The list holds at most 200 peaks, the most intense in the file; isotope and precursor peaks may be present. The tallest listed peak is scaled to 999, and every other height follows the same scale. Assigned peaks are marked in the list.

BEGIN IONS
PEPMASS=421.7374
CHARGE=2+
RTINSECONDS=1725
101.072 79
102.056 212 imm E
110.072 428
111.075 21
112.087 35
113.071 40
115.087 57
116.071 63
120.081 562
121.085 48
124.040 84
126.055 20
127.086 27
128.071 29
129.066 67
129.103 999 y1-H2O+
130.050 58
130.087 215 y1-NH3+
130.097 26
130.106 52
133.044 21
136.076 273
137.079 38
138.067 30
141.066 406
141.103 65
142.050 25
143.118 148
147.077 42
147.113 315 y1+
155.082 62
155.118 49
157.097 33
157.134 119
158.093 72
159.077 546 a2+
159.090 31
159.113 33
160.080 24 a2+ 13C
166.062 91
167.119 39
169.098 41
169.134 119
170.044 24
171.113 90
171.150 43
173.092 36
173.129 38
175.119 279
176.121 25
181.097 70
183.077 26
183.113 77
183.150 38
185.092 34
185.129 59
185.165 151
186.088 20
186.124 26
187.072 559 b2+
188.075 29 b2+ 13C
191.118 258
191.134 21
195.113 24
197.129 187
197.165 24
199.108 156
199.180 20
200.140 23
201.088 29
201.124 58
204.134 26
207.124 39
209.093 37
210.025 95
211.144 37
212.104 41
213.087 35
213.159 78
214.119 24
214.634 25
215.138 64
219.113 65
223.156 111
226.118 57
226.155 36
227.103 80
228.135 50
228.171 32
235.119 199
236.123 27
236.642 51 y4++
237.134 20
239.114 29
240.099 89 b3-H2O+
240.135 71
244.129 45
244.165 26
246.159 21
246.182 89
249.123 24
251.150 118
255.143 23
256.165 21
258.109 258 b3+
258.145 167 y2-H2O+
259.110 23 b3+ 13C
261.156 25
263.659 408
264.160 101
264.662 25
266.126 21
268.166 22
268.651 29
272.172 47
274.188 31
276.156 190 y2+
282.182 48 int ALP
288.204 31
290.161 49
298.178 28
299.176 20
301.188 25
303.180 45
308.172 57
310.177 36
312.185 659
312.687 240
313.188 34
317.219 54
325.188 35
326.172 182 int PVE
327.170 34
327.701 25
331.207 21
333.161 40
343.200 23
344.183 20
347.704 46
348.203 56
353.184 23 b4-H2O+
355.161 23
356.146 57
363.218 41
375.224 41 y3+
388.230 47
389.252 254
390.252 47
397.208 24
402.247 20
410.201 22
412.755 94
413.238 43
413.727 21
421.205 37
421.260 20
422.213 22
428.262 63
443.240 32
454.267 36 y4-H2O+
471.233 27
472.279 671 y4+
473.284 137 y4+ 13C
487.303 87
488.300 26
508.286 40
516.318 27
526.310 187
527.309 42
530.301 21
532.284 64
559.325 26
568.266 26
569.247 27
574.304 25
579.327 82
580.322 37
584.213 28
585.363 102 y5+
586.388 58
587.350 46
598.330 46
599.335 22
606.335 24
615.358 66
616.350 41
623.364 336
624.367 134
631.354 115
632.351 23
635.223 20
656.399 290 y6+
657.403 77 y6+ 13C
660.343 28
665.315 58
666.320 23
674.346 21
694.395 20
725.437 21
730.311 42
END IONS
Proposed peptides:
* GEALPVEK - secure, 99%
PTMs: none
Formula: C37H63N9O13
Monoisotopic mass: 841.4545 Da
Matched intensity: 31%
Cleavages seen: 6 of 7
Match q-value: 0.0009
Measured neutral mass: 841.460 Da
Specificity: one end was not made by the enzyme
Order not fixed by the main ion series: G1-E2

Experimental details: The peptides come from proteins digested with trypsin. Fragmentation by HCD; spectra measured on Q Exactive.